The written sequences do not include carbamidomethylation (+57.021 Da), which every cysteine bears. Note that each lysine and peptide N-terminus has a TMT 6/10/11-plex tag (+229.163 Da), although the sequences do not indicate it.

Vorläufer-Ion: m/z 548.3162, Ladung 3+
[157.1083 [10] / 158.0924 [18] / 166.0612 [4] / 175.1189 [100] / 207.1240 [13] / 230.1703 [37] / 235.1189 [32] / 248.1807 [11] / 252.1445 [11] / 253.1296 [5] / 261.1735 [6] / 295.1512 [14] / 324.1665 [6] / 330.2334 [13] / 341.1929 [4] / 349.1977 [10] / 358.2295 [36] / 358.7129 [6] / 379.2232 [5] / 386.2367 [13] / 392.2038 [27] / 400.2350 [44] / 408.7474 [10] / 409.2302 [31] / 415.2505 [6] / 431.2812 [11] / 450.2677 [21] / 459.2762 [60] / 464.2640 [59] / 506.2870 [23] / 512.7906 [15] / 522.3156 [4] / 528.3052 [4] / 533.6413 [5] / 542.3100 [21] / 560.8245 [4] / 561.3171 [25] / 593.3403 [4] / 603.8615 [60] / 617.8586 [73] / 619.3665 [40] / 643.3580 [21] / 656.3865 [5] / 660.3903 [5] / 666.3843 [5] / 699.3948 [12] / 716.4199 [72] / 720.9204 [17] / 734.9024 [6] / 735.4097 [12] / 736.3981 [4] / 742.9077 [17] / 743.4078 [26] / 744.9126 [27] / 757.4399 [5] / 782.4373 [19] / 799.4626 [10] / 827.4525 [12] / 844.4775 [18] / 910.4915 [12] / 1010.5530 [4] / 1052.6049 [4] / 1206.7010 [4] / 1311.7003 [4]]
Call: QTPSRQPPLPHR [0.99]
PTMs: only the fixed ones
Elemental formula: C69[13C]4H120N23[15N]O19
Calculated monoisotopic mass: 1641.9266 Da
Share of listed intensity explained: 72%
Bonds covered: 10 of 11
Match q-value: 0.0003
Observed mass: 1641.927 Da
Order not fixed by the main ion series: P3-S4
Fragment matches: y1-H2O at 157.11, y1-NH3 at 158.09, y1 at 175.12, internal-PH-CO at 207.12, intact tag at 230.17, internal-PH at 235.12, y2-NH3 at 295.15, a1 at 330.23, internal-PSR at 341.19, b1 at 358.23, y6++ at 358.71, y3-NH3 at 392.20, b5++ at 400.24, y3 at 409.23, a2 at 431.28, b2 at 459.28, b6++ at 464.26, b7++ at 512.79, y4 at 522.32, precursor-H2O+++ at 542.31, b8++ at 561.32, b9++ at 617.86, y5 at 619.37, b4 at 643.36, b10++ at 666.38, y6-NH3 at 699.39, y6 at 716.42, b5-NH3 at 782.44, b5 at 799.46, y7-NH3 at 827.45, y7 at 844.48, b6-NH3 at 910.49

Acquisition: The sample is from Homo sapiens. Sample conditions: material: lung tissue; clinical group: never-smoker lung adenocarcinoma without EGFR or ALK alteration; extract: tryptic peptides, high-pH reversed-phase fraction, global proteome; fraction: 8. Enzyme used for proteolysis: trypsin. Run on Q Exactive, fragmented with HCD.